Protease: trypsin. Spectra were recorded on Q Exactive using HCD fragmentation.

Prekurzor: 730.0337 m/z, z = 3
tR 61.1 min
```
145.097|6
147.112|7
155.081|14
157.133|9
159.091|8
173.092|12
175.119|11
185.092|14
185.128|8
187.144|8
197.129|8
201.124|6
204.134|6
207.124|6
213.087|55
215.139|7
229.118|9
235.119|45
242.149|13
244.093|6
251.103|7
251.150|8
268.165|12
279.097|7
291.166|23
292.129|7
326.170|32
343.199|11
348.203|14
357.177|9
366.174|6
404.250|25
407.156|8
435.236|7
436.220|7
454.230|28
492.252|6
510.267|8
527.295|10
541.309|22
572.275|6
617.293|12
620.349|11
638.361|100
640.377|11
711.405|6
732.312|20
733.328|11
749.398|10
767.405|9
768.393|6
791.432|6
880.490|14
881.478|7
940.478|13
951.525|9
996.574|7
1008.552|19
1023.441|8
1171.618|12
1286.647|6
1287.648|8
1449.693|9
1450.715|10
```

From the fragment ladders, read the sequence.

A precursor at m/z 730.0337 with charge 3+ means a neutral mass of 2187.079 Da.

The y-ion series, read from the C-terminus, with a start of 19.018 (water plus a proton):
y1 147.112: +128.094 = K
y2 204.134: +57.022 = G
y3 291.166: +87.032 = S
y4 404.250: +113.084 = L/I
y5 541.309: +137.059 = H
y6 638.361: +97.052 = P
y7 767.405: +129.044 = E
y8 880.490: +113.085 = L/I
y9 951.525: +71.035 = A
y10 1008.552: +57.027 = G
y11 1171.618: +163.066 = Y
y12 1286.647: +115.029 = D
y13 1449.693: +163.046 = Y
MH+ minus the last y ion: 738.39 = an unresolved gap

Reading, N- to C-terminus: [738.39]YDYGALEPHLSGK (unresolved stretches are given as masses). I and L are not distinguished.

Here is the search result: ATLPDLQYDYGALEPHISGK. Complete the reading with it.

- ATLPDLQ: calculated 738.391, observed 738.39
The peptide's calculated mass is 2187.085 Da.

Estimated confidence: near certain, 99%
Explained peaks:
a2: 145.097
y1: 147.112
b2-H2O: 155.081
AL-CO internal: 157.133
b2: 173.092
PD-CO internal: 185.092
AL internal: 185.128
TL-CO internal: 187.144
TL-H2O internal: 197.129
IS internal: 201.124
y2: 204.134
PH-CO internal: 207.124
PD internal: 213.087
TL internal: 215.139
DL internal: 229.118
PH internal: 235.119
LQ internal: 242.149
YD-CO internal: 251.103
HI internal: 251.150
b3-H2O: 268.165
YD internal: 279.097
y3: 291.166
QY internal: 292.129
LPD internal: 326.170
PHI internal: 348.203
DLQ internal: 357.177
y4: 404.250
QYD internal: 407.156
PHIS internal: 435.236
PDLQ internal: 454.230
y5: 541.309
PDLQY internal: 617.293
y6-H2O: 620.349
y6: 638.361
y7-H2O: 749.398
y7: 767.405
y8: 880.490
y9: 951.525
y10: 1008.552
y11: 1171.618
y12: 1286.647
y12 13C: 1287.648
y13: 1449.693